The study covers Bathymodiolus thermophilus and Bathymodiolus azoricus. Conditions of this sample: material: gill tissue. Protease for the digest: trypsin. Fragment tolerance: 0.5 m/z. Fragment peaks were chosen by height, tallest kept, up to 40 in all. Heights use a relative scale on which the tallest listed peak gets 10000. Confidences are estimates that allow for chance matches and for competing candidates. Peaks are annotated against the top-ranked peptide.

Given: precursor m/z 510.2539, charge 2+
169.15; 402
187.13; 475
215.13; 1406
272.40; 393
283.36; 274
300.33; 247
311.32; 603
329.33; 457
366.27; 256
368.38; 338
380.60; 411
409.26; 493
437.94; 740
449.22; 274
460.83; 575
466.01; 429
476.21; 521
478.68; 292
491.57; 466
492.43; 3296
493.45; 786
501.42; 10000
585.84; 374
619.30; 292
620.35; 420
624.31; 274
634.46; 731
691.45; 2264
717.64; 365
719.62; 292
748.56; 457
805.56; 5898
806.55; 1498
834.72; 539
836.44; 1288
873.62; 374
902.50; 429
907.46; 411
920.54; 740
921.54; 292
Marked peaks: 501.42 is precursor-H2O++, 805.56 is y_9+, 691.45 is y_7+, 806.55 is y_9+ iso1, 215.13 is b_2+, 920.54 is y_10+, 634.46 is y_6+, 311.32 is b_4-H2O+, 460.83 is y_10++, 476.21 is y_4+, 187.13 is a_2+, 329.33 is b_4+, 748.56 is y_8+, 902.50 is y_10-H2O+, 272.40 is b_3+, 873.62 is b_10+, 368.38 is b_5-H2O+, 921.54 is y_10+ iso1
Peptide call: VDGGGGTDTLK
Assignment confidence: 99%
Precursor mass error: +0.1 ppm | Matched intensity: 69% | Cleavages seen: 7 of 10 | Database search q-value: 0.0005 | Observed mass: 1018.493 Da